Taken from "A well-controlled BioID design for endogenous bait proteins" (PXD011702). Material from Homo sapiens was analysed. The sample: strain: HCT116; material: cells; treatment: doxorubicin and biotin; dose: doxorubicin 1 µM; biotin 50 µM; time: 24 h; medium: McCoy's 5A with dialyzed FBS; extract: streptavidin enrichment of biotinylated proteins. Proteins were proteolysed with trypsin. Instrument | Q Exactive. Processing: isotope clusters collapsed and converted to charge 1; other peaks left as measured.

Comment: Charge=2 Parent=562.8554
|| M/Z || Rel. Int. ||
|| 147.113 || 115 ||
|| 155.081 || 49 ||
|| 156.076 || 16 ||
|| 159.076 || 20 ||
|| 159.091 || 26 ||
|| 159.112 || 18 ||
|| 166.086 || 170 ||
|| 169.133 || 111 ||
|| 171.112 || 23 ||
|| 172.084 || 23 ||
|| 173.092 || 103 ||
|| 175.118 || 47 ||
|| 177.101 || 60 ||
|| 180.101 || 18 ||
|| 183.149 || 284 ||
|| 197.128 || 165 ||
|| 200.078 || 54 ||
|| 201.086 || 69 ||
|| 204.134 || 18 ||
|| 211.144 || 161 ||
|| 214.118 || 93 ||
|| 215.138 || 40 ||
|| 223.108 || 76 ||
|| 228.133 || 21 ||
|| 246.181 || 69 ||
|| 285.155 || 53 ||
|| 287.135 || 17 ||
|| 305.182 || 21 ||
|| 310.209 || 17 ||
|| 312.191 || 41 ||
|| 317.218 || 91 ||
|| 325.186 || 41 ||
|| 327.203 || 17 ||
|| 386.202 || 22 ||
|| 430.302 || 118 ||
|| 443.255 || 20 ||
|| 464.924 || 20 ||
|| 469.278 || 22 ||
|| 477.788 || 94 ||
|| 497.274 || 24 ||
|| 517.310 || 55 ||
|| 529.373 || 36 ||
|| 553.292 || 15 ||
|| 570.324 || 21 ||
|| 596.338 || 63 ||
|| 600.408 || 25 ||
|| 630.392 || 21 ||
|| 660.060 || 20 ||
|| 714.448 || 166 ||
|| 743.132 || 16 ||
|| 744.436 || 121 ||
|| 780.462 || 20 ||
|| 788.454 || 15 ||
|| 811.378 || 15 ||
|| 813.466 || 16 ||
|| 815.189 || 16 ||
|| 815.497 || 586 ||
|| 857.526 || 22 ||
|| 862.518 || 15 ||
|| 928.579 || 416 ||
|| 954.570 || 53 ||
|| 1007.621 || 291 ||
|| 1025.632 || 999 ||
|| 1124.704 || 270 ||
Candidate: VPLTNAVLAVK
Est. probability: 99%
Lower-ranked matches: nothing close
Modifications: none
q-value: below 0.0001
Source protein: Dynamin-binding protein (DNMBP, Q6XZF7)
Organism: Homo sapiens
Observed mass: 1123.696 Da
Fragment ions:
1025.632 y10
815.497 y8
928.579 y9
1007.621 y10-18
183.149 internal-PL-28
1124.704 precursor
714.448 y7
197.128 b2
211.144 internal-PL
430.302 y4
147.113 y1
169.133 a2
317.218 y3
246.181 y2
596.338 b6
285.155 internal-NAV
312.191 internal-PLT
215.138 internal-LT
529.373 y5
600.408 y6
497.274 internal-PLTNA
171.112 internal-AV
386.202 internal-TNAV
310.209 b3
287.135 internal-TNA